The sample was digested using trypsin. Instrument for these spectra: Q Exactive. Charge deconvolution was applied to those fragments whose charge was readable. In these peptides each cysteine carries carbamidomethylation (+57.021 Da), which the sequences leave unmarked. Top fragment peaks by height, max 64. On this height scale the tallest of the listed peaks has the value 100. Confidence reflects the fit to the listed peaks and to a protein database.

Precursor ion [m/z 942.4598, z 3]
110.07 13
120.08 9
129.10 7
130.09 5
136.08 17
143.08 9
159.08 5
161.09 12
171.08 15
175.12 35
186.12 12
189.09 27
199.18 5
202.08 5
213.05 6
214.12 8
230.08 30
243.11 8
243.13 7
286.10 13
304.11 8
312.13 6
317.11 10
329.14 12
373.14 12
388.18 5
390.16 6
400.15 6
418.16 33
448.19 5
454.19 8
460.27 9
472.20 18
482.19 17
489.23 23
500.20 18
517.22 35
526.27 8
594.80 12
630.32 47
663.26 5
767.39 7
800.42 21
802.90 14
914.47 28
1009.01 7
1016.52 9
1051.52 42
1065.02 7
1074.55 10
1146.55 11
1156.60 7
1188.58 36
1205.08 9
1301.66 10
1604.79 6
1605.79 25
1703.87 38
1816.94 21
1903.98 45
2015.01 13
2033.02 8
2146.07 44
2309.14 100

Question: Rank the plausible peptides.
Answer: TSDNVYNQSLVATMIHHNGLPQTER
ID confidence: 0.99
Other contenders: none in contention

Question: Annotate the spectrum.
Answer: 110.07 [imm. H] | 136.08 [imm. Y] | 161.09 [a2] | 171.08 [b2-H2O] | 175.12 [y1] | 186.12 [int NV-CO] | 189.09 [b2] | 202.08 [int DN-CO] | 214.12 [int NV] | 230.08 [int DN] | 286.10 [b3-H2O] | 304.11 [b3] | 317.11 [int SDN] | 329.14 [int DNV] | 388.18 [y3-NH3] | 390.16 [a4] | 400.15 [b4-H2O] | 418.16 [b4] | 489.23 [a5] | 500.20 [b5-NH3] | 517.22 [b5] | 526.27 [y9^2] | 594.80 [y10^2] | 630.32 [y5] | 663.26 [b6-NH3] | 767.39 [y13^2] | 800.42 [y7] | 802.90 [y14^2] | 914.47 [y8] | 1016.52 [y18^2] | 1051.52 [y9] | 1065.02 [y19-NH3^2] | 1146.55 [y20-NH3^2] | 1188.58 [y10] | 1301.66 [y11] | 1604.79 [y14] | 1703.87 [y15] | 1816.94 [y16] | 1903.98 [y17] | 2015.01 [y18-NH3] | 2146.07 [y19] | 2309.14 [y20]

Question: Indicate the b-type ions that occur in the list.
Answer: b2, b3, b4 and b5.

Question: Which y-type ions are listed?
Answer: y1, y5, y7, y8, y9, y10, y11, y13, y14, y15, y16, y17, y18, y19 and y20.

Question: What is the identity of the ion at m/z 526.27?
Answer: m/z 526.27 represents y9^2, namely the last 9 residues (HNGLPQTER), charge 2+.

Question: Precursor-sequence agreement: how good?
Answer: Calculated m/z: 942.4594; error: +0.5 ppm.